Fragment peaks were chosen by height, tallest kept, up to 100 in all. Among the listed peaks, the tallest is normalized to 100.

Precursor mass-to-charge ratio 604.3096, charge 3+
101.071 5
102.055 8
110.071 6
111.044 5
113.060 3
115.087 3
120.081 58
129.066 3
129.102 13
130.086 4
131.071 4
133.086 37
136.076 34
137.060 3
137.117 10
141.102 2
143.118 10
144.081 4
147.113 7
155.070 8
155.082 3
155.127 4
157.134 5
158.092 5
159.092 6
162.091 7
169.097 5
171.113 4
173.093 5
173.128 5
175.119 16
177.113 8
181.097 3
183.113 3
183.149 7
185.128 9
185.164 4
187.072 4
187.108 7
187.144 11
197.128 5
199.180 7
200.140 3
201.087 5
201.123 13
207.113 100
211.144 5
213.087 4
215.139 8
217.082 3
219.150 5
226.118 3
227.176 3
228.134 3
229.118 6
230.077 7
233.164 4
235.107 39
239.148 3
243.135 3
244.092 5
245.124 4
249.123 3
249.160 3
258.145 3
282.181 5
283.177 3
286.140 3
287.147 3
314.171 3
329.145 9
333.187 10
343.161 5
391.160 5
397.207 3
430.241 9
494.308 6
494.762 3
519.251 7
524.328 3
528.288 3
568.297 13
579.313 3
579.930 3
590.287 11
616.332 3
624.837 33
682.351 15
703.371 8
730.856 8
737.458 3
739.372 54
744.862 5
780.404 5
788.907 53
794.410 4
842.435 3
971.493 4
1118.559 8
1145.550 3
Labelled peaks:
m/z 101.071: int AG-CO
m/z 102.055: imm E
m/z 120.081: imm F
m/z 129.066: int AG
m/z 157.134: int IA-CO
m/z 158.092: y1-NH3
m/z 173.093: int EA-CO
m/z 175.119: y1
m/z 185.128: int IA
m/z 187.072: int GE
m/z 201.087: int EA
m/z 201.123: int DI-CO
m/z 207.113: a2
m/z 229.118: int DI
m/z 230.077: int ND
m/z 235.107: b2
m/z 245.124: y2-NH3
m/z 329.145: int VND
m/z 333.187: y3
m/z 343.161: int NDI
m/z 430.241: y8²⁺
m/z 494.762: y9²⁺
m/z 519.251: y5
m/z 568.297: y10²⁺
m/z 590.287: y6
m/z 624.837: y11²⁺
m/z 682.351: y12²⁺
m/z 703.371: y7
m/z 730.856: b13-H2O²⁺
m/z 739.372: y13²⁺
m/z 788.907: y14²⁺
m/z 971.493: y9-NH3
m/z 1118.559: y10-NH3
Best candidate: SFVNDIFERIAGEASR (99%)
Modifications: none
Intensity explained: 59%
Bonds covered: 12 of 15
Observed mass: 1809.907 Da
Order not shown by the fragments: S1-F2, G12-E13, A14-S15

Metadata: The biological material was derived from Homo sapiens. How were the ions fragmented? By HCD.